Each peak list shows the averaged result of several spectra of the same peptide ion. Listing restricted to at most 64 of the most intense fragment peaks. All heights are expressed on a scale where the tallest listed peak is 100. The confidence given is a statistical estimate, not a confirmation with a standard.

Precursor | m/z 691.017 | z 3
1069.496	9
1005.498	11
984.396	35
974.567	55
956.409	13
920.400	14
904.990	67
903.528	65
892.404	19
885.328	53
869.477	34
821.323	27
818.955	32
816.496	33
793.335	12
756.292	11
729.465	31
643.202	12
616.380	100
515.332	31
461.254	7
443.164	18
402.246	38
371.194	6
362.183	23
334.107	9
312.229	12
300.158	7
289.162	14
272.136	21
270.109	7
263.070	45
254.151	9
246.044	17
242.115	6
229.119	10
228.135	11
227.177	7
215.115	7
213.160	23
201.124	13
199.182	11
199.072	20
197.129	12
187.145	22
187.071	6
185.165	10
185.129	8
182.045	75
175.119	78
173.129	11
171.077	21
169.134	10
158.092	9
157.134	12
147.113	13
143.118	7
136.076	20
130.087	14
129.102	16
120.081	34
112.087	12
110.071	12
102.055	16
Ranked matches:
- DM(ox)ATGEIEVLASSLTIINR and a sodium ion in place of a proton (+21.982 Da), position not fixed by the fragments (very strong, 99%)
Protein: Aspartate--tRNA ligase (aspS, P21889) | Taxon: Escherichia coli
Annotated peaks:
175.119	y1
289.162	y2
402.246	y3
515.332	y4
616.380	y5
729.465	y6
816.496	y7
903.528	y8
974.567	y9
818.955	y15 2+
869.477	y16 2+
904.990	y17 2+
263.070	b2
334.107	b3
643.202	b6
756.292	b7
885.328	b8
984.396	b9
158.092	y1-NH3
272.136	y2-NH3
199.072	b2-CH4SO
270.109	b3-CH4SO
821.323	b8-CH4SO
920.400	b9-CH4SO
956.409	a9
157.134	internal-LA-CO
173.129	internal-SL-CO
185.129	internal-LA
185.165	internal-VL-CO
199.182	internal-II-CO
201.124	internal-SL
213.160	internal-VL
227.177	internal-II
228.135	internal-IN
229.119	internal-EV
102.055	immonium E
112.087	immonium R-NH3

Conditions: Sample from Escherichia coli. Method used for fragmentation: HCD.